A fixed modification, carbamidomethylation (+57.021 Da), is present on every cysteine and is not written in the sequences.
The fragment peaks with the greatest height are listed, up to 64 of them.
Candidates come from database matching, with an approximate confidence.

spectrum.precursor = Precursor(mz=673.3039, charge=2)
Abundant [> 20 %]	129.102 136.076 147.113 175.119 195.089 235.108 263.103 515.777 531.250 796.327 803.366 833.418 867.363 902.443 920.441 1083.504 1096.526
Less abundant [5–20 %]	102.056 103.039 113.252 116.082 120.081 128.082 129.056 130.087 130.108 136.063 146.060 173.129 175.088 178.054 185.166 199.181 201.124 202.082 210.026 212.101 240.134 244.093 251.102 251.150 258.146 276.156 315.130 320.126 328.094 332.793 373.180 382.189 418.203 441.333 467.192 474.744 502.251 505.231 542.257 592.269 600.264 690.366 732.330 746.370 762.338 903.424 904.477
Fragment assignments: 129.10 y1-H2O, 235.11 a2, 136.08 immonium Y, 920.44 y8, 263.10 b2, 147.11 y1, 902.44 y8-H2O, 1083.50 y9, 833.42 y7, 903.42 y8-NH3, 258.15 y2-H2O, 542.26 y9++, 130.09 y1-NH3, 120.08 immonium F, 276.16 y2, 746.37 y6, 251.10 internal-YS, 102.06 immonium E, 202.08 internal-SN, 130.11 y1-H2O iso1
Peptide matches:
1) DFYSSNNNKEK, probability 99%
Calculated monoisotopic mass: 1344.5946 Da | Intensity explained: 51% | Protein's organism: Saccharomyces cerevisiae | Precursor neutral mass: 1344.593 Da

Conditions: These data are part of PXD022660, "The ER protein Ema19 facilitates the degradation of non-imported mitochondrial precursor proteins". The study's record names Chlamydomonas reinhardtii and Saccharomyces cerevisiae. Yeast grown in full glucose medium, glass-bead lysis, GFP-Trap pull-down, on-bead trypsin digest, C18 stage tips; 30 cm C18 column, 90 min gradient, Q Exactive HF, data-dependent top15 HCD. The enzyme used for digestion was trypsin. Instrument used: Q Exactive HF. Note that fragments of known charge are reported as if singly charged.